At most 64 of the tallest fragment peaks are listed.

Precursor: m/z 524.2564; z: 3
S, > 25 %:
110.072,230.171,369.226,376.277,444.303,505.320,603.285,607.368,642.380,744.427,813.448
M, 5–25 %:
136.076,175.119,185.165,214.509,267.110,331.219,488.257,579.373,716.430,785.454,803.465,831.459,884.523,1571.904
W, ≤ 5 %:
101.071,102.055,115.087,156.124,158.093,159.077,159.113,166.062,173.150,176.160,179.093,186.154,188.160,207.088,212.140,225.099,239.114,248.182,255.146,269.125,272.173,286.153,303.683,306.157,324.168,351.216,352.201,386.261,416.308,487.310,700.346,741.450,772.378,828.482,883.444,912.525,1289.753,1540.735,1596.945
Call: (+229.16)-EEDPATGTGDPPR [99%]
Formula: C62[13C]4H104N17[15N]O26 | Calculated monoisotopic mass: 1569.7474 Da | Intensity explained: 26% | Bond coverage: 5 of 12 | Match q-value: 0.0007 | Stretches of unproven order: E1-E2, P4-D10
Explained peaks: immonium E at 102.055, y1-NH3 at 158.093, y1 at 175.119, cleaved tag at 230.171, y2-NH3 at 255.146, y2 at 272.173, a1 at 331.219, y3-H2O at 351.216, y3-NH3 at 352.201, y3 at 369.226, b2 at 488.257, b3 at 603.285

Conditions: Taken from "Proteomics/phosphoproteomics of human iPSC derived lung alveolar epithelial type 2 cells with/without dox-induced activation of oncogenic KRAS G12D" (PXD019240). Sample organism: Homo sapiens. Experimental condition: strain: iPSC line with NKX2-1 GFP and SFTPC tdTomato reporters; material: iPSC-derived alveolar epithelial type 2 cells; genotype: doxycycline-inducible KRAS G12D in AAVS1; extract: whole proteome; tmt mix: doxycycline vs vehicle. Digest: trypsin. Source instrument: Q Exactive HF-X. Note that fragments of known charge are reported as if singly charged.